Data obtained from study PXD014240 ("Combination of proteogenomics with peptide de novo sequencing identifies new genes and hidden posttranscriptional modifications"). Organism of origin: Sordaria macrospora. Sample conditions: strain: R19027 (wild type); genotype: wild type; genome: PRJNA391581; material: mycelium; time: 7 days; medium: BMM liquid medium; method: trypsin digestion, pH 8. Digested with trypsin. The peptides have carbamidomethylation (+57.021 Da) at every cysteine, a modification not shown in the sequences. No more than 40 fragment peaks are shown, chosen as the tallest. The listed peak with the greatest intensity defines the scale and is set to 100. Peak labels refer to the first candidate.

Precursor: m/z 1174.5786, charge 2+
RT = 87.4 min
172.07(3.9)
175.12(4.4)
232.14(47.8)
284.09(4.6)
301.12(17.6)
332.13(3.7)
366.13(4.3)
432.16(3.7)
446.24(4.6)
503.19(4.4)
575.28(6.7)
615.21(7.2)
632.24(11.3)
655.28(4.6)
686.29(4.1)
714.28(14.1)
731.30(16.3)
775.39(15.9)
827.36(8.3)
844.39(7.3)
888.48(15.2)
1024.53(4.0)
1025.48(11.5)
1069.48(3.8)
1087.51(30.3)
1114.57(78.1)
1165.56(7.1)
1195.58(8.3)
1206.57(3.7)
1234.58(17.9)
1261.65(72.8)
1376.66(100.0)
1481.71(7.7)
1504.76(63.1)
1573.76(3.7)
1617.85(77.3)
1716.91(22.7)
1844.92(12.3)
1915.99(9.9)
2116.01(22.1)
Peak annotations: 175.12 is y1 +R, 232.14 is y2 +G, 446.24 is y4 +VD, 575.28 is y5 +E, 775.39 is y7 +SI, 888.48 is y8 +L, 1114.57 is y10 +PE, 1261.65 is y11 +F, 1376.66 is y12 +D, 1504.76 is y13 +K, 1617.85 is y14 +L, 1716.91 is y15 +V, 1024.53 is y18²⁺ +MAE, 172.07 is b2 +GN, 301.12 is b3 +E, 432.16 is b4 +M, 503.19 is b5 +A, 632.24 is b6 +E, 731.30 is b7 +V, 844.39 is b8 +L, 1087.51 is b10 +KD, 1234.58 is b11 +F, 1573.76 is b14 +PEL, 284.09 is b3-NH3, 615.21 is b6-NH3, 714.28 is b7-NH3, 827.36 is b8-NH3, 1069.48 is b10-H2O, 1165.56 is prec-H2O²⁺, 332.13 is internal-EMA
Leading candidate: GNEMAEVLKDFPELSIEVDGR 99%
PTMs: none | Monoisotopic mass: 2347.1366 Da | Precursor error: +2.6 ppm | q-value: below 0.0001 | Measured neutral mass: 2347.143 Da